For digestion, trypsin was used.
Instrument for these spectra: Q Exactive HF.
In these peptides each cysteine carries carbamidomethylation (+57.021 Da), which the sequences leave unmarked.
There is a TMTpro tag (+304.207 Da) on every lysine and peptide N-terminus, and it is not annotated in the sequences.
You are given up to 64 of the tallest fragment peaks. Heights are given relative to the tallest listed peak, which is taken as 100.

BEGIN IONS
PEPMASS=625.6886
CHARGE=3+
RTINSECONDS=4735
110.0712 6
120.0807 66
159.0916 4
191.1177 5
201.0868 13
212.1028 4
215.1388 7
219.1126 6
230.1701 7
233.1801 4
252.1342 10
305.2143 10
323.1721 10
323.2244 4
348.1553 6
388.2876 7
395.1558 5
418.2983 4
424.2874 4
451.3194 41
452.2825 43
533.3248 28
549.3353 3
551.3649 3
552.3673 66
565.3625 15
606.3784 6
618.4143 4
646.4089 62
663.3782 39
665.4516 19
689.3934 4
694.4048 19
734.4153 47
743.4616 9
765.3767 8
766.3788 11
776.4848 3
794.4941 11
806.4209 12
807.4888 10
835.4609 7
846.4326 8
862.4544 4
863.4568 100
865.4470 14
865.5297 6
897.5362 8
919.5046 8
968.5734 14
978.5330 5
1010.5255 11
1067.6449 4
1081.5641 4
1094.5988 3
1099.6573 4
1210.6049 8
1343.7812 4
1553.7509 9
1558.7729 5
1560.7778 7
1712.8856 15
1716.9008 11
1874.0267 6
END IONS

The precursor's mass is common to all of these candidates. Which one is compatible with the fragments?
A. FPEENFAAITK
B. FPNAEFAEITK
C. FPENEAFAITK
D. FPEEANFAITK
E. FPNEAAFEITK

FPNAEFAEITK, candidate B. How many b and y ions does each candidate match? 6 for A, 13 for B, 6 for C, 6 for D and 10 for E.

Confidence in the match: 99%
Peaks accounted for:
451.3194 → y1 +K
552.3673 → y2 +T
665.4516 → y3 +I
794.4941 → y4 +E
865.5297 → y5 +A
452.2825 → b1 +F
549.3353 → b2 +P
663.3782 → b3 +N
734.4153 → b4 +A
863.4568 → b5 +E
1010.5255 → b6 +F
1081.5641 → b7 +A
1210.6049 → b8 +E
776.4848 → y4-H2O
846.4326 → b5-NH3
424.2874 → a1
835.4609 → a5
191.1177 → FA-CO internal
201.0868 → AE internal
212.1028 → PN internal
215.1388 → IT internal
219.1126 → FA internal
348.1553 → AEF internal
120.0807 → immonium F
305.2143 → tag ion
Probable second peptide in the scan: IDIPPGAVLENK, 3+, precursor 625.38. Ions: b2 533.3248, y2 565.3625, b3 646.4089, y3 694.4048, b4 743.4616, y4 807.4888, b6 897.5362, b7 968.5734, b8 1067.6449